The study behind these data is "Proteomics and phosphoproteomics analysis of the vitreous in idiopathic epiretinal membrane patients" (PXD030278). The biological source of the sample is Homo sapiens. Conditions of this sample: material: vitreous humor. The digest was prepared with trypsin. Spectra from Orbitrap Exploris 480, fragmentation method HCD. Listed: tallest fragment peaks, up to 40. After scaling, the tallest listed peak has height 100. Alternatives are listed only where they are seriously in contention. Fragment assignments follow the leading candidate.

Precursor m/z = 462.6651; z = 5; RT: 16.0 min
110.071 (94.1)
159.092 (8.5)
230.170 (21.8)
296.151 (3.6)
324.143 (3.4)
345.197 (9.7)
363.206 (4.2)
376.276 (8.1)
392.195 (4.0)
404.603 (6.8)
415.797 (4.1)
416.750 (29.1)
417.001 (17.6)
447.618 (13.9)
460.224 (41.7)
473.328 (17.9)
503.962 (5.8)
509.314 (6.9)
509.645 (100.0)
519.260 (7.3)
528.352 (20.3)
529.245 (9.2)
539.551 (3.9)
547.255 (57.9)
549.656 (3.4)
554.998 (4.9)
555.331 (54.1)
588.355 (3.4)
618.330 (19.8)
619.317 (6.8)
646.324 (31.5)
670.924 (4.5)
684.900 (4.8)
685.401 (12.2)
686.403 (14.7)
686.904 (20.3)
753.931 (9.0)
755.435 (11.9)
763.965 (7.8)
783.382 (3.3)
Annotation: [(376.276, "y1"), (473.328, "y2"), (415.797, "y3(2+)"), (528.352, "y5(2+)"), (404.603, "y6(3+)"), (670.924, "y7(2+)"), (447.618, "y7(3+)"), (763.965, "y8(2+)"), (509.645, "y8(3+)"), (555.331, "y9(3+)"), (588.355, "y10(3+)"), (345.197, "b1"), (460.224, "b2"), (547.255, "b3"), (646.324, "b4"), (783.382, "b5"), (392.195, "b5(2+)"), (529.245, "b3-H2O"), (519.260, "a3"), (618.330, "a4"), (296.151, "int HW-CO"), (324.143, "int HW"), (110.071, "immonium H"), (159.092, "immonium W"), (230.170, "tag ion")]
Putative peptide: (tmt)-DN(deam)SVHWERPQK(tmt)PK(tmt)
Posterior probability: 0.99
Chemical formula: C95[13C]12H168N25[15N]3O28
Calculated monoisotopic mass: 2308.2896 Da
Precursor error: -0.2 ppm
Matched intensity: 78%
Bond coverage: 11 of 12
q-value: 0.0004
Protein match: Alpha-2-macroglobulin (A2M, P01023)
Protein's organism: Homo sapiens
Precursor neutral mass: 2308.289 Da
Order taken from the database: P9-Q10